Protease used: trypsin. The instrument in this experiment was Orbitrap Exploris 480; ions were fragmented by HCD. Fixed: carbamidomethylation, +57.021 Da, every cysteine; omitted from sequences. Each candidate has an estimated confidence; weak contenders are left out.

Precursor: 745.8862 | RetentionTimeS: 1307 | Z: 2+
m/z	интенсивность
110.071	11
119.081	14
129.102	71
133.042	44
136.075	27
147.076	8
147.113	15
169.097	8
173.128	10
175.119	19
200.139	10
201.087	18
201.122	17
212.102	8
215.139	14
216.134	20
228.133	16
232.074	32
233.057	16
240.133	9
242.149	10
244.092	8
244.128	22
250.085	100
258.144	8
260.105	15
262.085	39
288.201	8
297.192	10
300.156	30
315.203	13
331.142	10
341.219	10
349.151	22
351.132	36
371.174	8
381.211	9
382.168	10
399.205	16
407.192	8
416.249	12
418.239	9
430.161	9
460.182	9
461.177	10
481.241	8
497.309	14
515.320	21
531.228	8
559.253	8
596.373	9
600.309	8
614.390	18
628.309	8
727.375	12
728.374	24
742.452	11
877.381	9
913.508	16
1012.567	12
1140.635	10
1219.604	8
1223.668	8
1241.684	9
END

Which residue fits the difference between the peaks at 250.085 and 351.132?
Difference 101.047, in line with threonine (T) (residue mass 101.048).

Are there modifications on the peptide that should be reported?
Nope.

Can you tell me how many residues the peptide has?
The peptide has 16 residues.

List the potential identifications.
SKVTVVGAGNVGATCA 99%

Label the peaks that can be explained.
133.042 [imm C(cam)], 216.134 [b2], 228.133 [int. VGA], 232.074 [y2-18], 250.085 [y2], 297.192 [b3-18], 315.203 [b3], 351.132 [y3], 416.249 [b4], 461.177 [y5-18], 497.309 [b5-18], 515.320 [b5], 596.373 [b6-18], 614.390 [b6], 742.452 [b8], 877.381 [y10], 913.508 [b10], 1012.567 [b11], 1140.635 [b13], 1223.668 [b14-18], 1241.684 [b14]